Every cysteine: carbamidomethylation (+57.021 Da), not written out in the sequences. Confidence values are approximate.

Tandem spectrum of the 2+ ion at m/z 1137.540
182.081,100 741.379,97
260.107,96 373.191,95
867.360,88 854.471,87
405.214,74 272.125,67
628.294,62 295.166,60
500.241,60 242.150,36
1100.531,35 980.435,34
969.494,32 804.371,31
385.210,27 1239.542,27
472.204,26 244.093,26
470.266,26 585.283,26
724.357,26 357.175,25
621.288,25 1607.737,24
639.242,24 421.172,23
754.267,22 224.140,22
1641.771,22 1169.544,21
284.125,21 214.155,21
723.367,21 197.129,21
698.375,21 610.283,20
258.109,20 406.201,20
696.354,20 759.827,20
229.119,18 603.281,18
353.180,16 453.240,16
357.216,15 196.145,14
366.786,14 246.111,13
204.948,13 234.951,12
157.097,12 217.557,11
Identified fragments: 182.08: y1 +Y, 295.17: y2 +L, 157.10: b2 +GV, 272.13: b3 +D, 385.21: b4 +L, 500.24: b5 +D, 628.29: b6 +Q, 741.38: b7 +L, 854.47: b8 +L, 969.49: b9 +D, 1100.53: b10 +M, 1607.74: b14, 405.21: y3-H2O, 406.20: y3-NH3, 610.28: b6-H2O, 723.37: b7-H2O, 724.36: b7-NH3, 1169.54: b11-H2O, 357.22: a4, 214.16: int(QL-CO), 229.12: int(DL), 242.15: int(QL), 244.09: int(DQ), 258.11: int(EQ), 260.11: int(MQ), 357.18: int(LDQ), 373.19: int(QLM), 421.17: int(YEQ), 470.27: int(LDQL), 472.20: int(DLDQ)
What it could be:
- GVDLDQLLDMSYEQLMQLY, near certain, 99%
Modifications: none
Elemental formula: C100H156N22O34S2
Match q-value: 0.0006
Source protein: Small ribosomal subunit protein uS19 (Rps15, P62843)
Protein's organism: Mus musculus

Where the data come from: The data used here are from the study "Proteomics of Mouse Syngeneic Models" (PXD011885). Taxonomy: Mus musculus. Experimental condition: strain: MC38; tumor type: colorectal cancer; extract: membrane-enriched fraction. The proteins had been digested by trypsin. Data were collected with HCD fragmentation on Q Exactive.